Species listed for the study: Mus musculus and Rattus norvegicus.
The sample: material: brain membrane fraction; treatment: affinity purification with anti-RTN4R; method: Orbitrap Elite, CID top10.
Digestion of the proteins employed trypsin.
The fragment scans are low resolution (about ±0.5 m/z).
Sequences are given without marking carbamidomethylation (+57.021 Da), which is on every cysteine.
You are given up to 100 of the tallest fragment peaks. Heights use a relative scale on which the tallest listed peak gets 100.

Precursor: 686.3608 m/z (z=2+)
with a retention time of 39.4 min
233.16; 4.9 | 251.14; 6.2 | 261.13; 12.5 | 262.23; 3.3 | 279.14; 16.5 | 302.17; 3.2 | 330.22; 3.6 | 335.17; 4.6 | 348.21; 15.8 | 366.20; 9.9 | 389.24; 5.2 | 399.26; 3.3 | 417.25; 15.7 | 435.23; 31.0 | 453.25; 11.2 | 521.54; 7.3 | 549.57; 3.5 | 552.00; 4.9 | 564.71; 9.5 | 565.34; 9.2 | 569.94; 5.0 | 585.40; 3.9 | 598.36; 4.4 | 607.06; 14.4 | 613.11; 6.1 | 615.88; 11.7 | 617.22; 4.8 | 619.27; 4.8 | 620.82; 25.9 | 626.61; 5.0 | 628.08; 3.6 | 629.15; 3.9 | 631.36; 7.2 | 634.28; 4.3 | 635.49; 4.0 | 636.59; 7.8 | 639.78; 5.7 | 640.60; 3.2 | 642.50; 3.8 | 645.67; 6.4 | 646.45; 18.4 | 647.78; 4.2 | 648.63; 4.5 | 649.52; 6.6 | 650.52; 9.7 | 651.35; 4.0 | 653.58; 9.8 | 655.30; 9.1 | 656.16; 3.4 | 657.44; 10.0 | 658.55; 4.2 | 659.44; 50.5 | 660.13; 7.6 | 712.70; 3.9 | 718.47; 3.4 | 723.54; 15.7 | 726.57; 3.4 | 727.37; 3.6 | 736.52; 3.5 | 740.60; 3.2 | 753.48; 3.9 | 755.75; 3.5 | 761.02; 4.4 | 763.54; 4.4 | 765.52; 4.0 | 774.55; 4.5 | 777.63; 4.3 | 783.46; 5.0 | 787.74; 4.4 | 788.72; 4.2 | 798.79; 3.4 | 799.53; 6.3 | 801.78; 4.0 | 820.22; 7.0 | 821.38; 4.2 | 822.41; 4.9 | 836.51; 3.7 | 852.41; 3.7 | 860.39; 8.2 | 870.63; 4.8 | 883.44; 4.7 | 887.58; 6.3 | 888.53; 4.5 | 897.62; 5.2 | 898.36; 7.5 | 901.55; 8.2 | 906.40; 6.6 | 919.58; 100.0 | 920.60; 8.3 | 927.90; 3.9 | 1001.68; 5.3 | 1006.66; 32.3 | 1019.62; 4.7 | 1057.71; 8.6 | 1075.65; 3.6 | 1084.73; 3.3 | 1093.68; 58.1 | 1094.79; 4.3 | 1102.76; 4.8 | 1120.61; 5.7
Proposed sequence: [Formyl]-LHSSPVSSTLTSK
ID confidence: moderate
Peak identities: 919.58 y9, 1093.68 y11, 1006.66 y10, 435.23 b4-H2O, 279.14 b2, 348.21 b3-H2O, 723.54 y7, 607.06 y12-H2O++, 261.13 b2-H2O, 615.88 y12++, 453.25 b4, 366.20 b3, 920.60 y9 isotope, 901.55 y9-H2O, 631.36 b6-H2O, 906.40 b9-H2O, 251.14 a2, 1120.61 b11-H2O, 1019.62 b10-H2O, 335.17 y3, 1094.79 y11 isotope, 1075.65 y11-H2O, 736.52 b7, 718.47 b7-H2O